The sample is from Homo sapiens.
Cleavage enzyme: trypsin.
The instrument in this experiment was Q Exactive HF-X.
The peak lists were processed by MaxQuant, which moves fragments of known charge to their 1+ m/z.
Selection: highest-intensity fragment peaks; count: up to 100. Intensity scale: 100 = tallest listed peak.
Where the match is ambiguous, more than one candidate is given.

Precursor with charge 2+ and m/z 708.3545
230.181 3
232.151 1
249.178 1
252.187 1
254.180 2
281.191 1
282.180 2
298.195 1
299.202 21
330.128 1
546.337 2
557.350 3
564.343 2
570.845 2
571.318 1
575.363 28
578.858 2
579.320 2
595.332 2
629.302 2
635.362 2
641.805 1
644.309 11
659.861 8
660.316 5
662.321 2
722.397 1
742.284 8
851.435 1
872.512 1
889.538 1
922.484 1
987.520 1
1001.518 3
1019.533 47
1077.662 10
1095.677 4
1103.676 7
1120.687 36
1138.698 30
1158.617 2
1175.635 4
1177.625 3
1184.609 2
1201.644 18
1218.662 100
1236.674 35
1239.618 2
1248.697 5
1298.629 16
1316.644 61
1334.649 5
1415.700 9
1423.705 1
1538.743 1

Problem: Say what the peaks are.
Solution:
1019.533: y10
299.202: b3-H3PO4
1415.700: p
1248.697: y12
1001.518: y10-H2O
635.362: y6
722.397: y7
922.484: y9
851.435: y8
252.187: y2

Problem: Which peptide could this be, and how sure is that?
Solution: S(ph)PK(+4)PAESPQSATK(+4) (almost certain)